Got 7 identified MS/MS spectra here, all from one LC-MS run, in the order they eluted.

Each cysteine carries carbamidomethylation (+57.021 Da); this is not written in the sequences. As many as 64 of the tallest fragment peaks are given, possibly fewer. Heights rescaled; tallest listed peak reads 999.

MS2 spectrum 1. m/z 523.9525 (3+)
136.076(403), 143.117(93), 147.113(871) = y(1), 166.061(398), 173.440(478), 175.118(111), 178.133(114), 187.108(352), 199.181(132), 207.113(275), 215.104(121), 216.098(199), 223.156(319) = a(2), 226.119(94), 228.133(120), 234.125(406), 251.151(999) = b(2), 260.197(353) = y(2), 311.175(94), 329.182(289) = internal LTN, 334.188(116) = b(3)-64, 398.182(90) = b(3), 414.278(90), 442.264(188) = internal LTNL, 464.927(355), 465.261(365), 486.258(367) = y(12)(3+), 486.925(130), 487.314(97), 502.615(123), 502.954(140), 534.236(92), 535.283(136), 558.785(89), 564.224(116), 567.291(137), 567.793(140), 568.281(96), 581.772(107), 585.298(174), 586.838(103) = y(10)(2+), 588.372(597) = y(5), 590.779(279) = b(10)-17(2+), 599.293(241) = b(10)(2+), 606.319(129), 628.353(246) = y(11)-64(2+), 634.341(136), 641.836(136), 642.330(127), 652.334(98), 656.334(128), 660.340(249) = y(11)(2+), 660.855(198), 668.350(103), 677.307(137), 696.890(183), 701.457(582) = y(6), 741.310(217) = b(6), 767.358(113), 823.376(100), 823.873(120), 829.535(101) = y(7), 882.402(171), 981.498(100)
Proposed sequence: LHM(ox)NNDKLTNLLK, 99%

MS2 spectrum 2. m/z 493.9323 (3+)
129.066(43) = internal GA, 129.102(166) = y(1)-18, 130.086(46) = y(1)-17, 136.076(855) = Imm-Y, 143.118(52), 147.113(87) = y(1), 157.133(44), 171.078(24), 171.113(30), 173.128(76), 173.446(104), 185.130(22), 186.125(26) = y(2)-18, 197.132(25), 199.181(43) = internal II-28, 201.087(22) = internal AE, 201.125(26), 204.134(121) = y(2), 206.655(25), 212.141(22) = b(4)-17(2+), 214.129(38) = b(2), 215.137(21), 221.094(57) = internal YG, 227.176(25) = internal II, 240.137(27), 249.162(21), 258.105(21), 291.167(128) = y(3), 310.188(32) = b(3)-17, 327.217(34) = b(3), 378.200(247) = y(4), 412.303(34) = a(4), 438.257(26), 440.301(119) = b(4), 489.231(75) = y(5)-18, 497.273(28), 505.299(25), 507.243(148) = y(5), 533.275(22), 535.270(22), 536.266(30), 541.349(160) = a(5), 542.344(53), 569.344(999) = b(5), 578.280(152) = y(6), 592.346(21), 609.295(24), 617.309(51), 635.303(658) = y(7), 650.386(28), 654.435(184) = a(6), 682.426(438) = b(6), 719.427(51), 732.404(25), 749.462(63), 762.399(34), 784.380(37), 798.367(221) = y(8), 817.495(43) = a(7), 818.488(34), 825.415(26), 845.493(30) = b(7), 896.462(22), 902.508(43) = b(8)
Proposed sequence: GRIIEIYGAESSGK, 99%

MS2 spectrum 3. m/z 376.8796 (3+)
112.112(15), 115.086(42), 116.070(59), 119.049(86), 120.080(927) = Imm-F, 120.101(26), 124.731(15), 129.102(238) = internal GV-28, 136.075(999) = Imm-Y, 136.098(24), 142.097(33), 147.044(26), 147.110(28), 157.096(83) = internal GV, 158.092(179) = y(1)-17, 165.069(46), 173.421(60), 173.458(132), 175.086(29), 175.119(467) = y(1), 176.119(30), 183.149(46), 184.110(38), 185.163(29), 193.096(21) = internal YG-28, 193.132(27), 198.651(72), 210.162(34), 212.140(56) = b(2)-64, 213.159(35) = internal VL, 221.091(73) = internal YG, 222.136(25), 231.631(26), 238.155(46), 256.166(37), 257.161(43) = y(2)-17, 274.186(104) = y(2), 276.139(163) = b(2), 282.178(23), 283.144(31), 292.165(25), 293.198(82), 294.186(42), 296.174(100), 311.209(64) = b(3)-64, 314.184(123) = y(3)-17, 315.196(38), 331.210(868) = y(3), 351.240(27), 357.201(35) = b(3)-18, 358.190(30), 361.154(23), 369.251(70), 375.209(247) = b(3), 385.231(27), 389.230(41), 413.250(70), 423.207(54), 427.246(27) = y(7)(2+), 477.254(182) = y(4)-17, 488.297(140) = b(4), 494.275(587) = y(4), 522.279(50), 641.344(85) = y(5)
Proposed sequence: M(ox)KVLFYGVR, 99%

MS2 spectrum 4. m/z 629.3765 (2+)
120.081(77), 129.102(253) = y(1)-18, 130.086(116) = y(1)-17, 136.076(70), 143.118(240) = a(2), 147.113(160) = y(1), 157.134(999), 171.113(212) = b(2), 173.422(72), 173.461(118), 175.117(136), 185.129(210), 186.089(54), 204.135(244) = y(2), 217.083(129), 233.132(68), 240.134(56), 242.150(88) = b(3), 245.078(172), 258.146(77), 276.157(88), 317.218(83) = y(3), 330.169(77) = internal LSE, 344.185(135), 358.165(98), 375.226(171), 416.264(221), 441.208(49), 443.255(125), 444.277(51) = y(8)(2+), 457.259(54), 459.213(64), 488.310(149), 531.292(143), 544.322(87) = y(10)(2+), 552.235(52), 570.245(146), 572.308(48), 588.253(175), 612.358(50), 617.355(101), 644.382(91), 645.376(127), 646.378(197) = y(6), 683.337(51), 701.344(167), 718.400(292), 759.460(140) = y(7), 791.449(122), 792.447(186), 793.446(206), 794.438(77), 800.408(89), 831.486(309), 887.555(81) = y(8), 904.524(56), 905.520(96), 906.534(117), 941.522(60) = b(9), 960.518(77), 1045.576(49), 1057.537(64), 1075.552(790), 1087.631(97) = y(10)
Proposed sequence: AVAEKLSELLGK, 99%
Probably co-isolated: AINEITEIVEK, charge 2, m/z 629.85; its peaks: 185.129 = b(2) | 276.157 = y(2) | 375.226 = y(3) | 488.310 = y(4) | 617.355 = y(5) | 718.400 = y(6) | 831.486 = y(7)

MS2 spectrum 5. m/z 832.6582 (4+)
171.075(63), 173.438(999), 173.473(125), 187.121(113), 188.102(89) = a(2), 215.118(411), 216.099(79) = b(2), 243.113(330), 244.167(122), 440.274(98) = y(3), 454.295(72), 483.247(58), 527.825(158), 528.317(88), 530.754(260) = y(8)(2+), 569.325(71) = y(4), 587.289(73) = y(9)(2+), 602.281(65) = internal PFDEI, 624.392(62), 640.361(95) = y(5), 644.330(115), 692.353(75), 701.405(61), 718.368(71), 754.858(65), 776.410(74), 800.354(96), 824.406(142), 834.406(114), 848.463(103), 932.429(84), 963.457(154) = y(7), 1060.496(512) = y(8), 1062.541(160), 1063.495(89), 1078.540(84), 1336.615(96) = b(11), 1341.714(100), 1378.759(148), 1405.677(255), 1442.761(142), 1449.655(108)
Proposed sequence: NTSEFIRPFDEIKVAYEDIPYCAEHRK, 90%

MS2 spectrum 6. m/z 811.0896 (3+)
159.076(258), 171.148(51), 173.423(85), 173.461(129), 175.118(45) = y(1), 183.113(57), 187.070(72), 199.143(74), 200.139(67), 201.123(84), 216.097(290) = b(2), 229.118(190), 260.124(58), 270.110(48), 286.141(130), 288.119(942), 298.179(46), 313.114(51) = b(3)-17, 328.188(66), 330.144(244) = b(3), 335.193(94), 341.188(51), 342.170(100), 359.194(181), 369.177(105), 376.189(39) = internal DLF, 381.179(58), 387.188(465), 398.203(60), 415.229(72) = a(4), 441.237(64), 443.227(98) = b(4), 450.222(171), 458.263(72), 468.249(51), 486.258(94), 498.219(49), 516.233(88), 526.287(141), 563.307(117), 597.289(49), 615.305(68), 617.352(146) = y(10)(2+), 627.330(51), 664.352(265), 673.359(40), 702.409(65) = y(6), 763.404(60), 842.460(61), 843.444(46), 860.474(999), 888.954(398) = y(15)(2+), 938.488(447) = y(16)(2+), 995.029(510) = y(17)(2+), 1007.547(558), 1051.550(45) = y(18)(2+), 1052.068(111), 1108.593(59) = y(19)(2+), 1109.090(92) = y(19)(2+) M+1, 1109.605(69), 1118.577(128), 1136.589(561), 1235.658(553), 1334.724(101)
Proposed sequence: TNNIIVGQNEDLFRDELIATR, 90%
Probably co-isolated: TGEVVEFPVTLDTSK, charge 2, m/z 811.42; its peaks: 159.076 = b(2) | 288.119 = b(3) | 335.193 = y(3) | 387.188 = b(4) | 450.222 = y(4) | 486.258 = b(5) | 563.307 = y(5) | 615.305 = b(6) | 664.352 = y(6) | 860.474 = y(8) | 1007.547 = y(9) | 1136.589 = y(10) | 1235.658 = y(11) | 1334.724 = y(12)

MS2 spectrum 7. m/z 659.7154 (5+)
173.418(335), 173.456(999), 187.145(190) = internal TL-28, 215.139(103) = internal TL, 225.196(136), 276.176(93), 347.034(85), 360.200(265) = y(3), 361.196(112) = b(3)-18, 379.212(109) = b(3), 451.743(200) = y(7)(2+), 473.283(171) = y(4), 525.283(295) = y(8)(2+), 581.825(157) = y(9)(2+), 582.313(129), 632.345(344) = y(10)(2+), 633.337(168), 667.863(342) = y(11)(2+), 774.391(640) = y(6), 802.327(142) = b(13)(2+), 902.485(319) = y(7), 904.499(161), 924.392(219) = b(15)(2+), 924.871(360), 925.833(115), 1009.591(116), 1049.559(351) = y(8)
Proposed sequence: IQHTM(ox)EENM(ox)DKVDEDIATLFKDWIANR, 90%

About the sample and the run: Derived from Fusobacterium nucleatum subsp. nucleatum ATCC 23726. Sample details: strain: ATCC 23726. The digestion used trypsin. Recorded with HCD fragmentation (instrument: Orbitrap Fusion).